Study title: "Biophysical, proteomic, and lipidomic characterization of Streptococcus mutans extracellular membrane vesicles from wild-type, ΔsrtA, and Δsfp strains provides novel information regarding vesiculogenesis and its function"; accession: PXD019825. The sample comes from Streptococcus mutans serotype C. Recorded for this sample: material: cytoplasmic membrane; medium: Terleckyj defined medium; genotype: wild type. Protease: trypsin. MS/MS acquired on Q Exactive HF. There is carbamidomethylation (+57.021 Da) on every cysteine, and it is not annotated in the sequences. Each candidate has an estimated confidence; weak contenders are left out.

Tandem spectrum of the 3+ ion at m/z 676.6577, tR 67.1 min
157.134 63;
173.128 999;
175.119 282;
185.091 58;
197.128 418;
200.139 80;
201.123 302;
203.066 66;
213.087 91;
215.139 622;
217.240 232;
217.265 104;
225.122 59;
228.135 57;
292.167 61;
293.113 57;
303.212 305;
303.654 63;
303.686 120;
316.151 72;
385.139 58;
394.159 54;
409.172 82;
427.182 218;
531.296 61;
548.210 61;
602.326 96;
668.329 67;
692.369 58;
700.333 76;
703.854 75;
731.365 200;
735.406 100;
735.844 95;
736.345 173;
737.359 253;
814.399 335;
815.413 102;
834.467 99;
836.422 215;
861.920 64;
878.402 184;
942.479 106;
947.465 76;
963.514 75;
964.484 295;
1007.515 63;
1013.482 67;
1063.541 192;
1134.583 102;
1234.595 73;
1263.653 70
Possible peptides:
- EISDLATEYKM[Oxidation]EAEQVR, 90%
Mass error: -0.2 ppm
Share of listed intensity explained: 27%
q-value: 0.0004
Residues whose order the peaks leave open: E1-L5, T7-K10, E14-V16
Fragment annotation: y1 175.119; a2 215.139; b2-H2O 225.122; int(ISD) 316.151; int(TEY) 394.159; b4-H2O 427.182; y4 531.296; y5 602.326; y11-CH4SO²⁺ 668.329; y11²⁺ 700.333; y12-CH4SO²⁺ 703.854; y6 731.365; y12²⁺ 735.844; y7 878.402